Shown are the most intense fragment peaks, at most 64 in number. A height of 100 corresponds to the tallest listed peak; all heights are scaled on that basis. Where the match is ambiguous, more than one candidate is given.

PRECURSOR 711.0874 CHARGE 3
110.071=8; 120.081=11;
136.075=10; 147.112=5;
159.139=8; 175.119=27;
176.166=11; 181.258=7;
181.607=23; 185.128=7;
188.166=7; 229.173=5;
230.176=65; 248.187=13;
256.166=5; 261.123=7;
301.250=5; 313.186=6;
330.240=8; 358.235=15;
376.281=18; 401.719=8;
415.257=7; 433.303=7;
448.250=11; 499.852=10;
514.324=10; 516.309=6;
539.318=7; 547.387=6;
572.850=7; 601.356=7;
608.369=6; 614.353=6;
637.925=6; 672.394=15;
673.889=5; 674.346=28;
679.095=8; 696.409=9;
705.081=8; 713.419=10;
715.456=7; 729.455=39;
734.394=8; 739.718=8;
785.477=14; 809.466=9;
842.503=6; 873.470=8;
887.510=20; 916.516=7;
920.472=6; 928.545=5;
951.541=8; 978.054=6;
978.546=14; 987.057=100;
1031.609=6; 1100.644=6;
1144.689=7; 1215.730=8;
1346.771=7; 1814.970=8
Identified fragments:
| m/z | ion |
|---|---|
| 175.119 | y1 +R |
| 448.250 | y4 +TAT |
| 674.346 | y6 +PE |
| 1031.609 | y7 +K[TMT6plex] |
| 516.309 | y7++ |
| 1144.689 | y8 +L |
| 572.850 | y8++ |
| 1215.730 | y9 +A |
| 608.369 | y9++ |
| 1346.771 | y10 +M |
| 673.889 | y10++ |
| 809.466 | y13++ +SAL |
| 887.510 | y15++ +GV |
| 358.235 | b1 +[TMT6plex]-Q |
| 415.257 | b2 +G |
| 514.324 | b3 +V |
| 601.356 | b4 +S |
| 672.394 | b5 +A |
| 785.477 | b6 +L |
| 916.516 | b7 +M |
| 1100.644 | b9 +AL |
| 729.455 | b10++ +K[TMT6plex] |
| 842.503 | b12++ +PE |
| 928.545 | b14++ +TA |
| 330.240 | a1 |
| 705.081 | precursor-H2O+++ |
Peptide call: [TMT6plex]-QGVSALMALK[TMT6plex]PETATR (99%)
Elemental formula: C87[13C]8H165N23[15N]2O27S | Mass error: +7.8 ppm | Intensity explained: 38% | Cleavages seen: 13 of 15 | Source protein: Zinc/cadmium/lead-transporting P-type ATPase (zntA, P37617) | Location: 226-241 | Taxon: Escherichia coli | Neutral mass: 2130.240 Da | Order not shown by the fragments: P11-E12, T13-A14

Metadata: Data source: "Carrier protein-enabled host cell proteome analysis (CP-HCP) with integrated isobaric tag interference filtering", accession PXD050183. Biological source: Escherichia coli. Sample details: strain: DH5-alpha; material: cell lysate digest; medium: LB broth. Cleaved with trypsin. Acquisition details: instrument Orbitrap Fusion, fragmentation HCD.